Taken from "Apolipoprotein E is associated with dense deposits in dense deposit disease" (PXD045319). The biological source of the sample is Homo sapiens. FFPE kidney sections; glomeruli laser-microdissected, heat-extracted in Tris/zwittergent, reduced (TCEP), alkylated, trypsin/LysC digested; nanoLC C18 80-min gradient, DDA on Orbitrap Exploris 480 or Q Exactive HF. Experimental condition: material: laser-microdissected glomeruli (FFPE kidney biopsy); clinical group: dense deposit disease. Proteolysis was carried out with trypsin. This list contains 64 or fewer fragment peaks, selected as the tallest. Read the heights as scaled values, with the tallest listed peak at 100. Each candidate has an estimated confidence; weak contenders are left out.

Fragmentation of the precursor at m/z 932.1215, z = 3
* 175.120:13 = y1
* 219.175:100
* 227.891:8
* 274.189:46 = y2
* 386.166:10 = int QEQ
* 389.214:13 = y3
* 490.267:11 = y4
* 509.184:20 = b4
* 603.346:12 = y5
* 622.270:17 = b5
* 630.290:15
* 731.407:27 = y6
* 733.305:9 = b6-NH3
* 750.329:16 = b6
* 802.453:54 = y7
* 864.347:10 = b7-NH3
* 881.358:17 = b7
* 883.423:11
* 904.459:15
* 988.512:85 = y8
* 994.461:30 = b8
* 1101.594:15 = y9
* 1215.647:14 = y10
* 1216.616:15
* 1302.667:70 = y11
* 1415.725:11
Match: YC(+57.02)GQLQMIQEQISNLE(+57.02)AQITDVR
ID confidence: 90%
Elemental formula: C117H192N34O41S2 | Calculated monoisotopic mass: 2793.3426 Da | Backbone bonds with an ion: 16 of 22 | Taxon: Homo sapiens | Measured neutral mass: 2793.343 Da | Residues the ladder does not order: Y1-Q4, Q9-I12